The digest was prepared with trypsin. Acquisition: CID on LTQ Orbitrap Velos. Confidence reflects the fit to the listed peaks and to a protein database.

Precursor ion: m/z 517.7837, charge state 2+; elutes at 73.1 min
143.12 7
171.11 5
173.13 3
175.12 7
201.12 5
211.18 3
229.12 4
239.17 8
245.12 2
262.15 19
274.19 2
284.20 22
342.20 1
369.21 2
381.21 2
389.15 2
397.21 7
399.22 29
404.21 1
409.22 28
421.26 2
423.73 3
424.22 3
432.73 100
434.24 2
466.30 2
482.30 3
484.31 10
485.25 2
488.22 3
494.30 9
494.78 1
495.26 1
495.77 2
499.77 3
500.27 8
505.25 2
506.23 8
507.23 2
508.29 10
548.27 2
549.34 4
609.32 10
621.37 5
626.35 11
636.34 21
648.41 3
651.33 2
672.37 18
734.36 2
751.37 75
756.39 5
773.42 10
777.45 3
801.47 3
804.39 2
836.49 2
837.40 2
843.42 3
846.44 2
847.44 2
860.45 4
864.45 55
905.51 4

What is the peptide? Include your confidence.
GIIDLNFSR (0.99)

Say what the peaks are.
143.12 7 a2
171.11 5 b2
173.13 3 ?
175.12 7 y1
201.12 5 int(ID-CO)
211.18 3 ?
229.12 4 int(ID)
239.17 8 ?
245.12 2 y2-NH3
262.15 19 y2
274.19 2 ?
284.20 22 b3
342.20 1 int(IID)
369.21 2 ?
381.21 2 b4-H2O
389.15 2 ?
397.21 7 ?
399.22 29 b4
404.21 1 ?
409.22 28 y3
421.26 2 ?
423.73 3 y7-H2O++
424.22 3 y7-NH3++
432.73 100 y7++
434.24 2 ?
466.30 2 ?
482.30 3 ?
484.31 10 ?
485.25 2 ?
488.22 3 ?
494.30 9 b5-H2O
494.78 1 ?
495.26 1 ?
495.77 2 ?
499.77 3 ?
500.27 8 ?
505.25 2 y4-H2O
506.23 8 y4-NH3
507.23 2 ?
508.29 10 ?
548.27 2 ?
549.34 4 ?
609.32 10 b6-NH3
621.37 5 ?
626.35 11 b6
636.34 21 y5
648.41 3 ?
651.33 2 ?
672.37 18 ?
734.36 2 ?
751.37 75 y6
756.39 5 b7-NH3
773.42 10 b7
777.45 3 ?
801.47 3 ?
804.39 2 ?
836.49 2 ?
837.40 2 ?
843.42 3 b8-NH3
846.44 2 y7-H2O
847.44 2 ?
860.45 4 b8
864.45 55 y7
905.51 4 ?

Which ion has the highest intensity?
m/z 432.73 is y7++: the last 7 residues (IDLNFSR), charge 2+.

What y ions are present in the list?
y1, y2, y3, y5, y6 and y7.

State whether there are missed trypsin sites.
Missed sites: 0.

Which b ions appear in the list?
b2, b3, b4, b6, b7 and b8.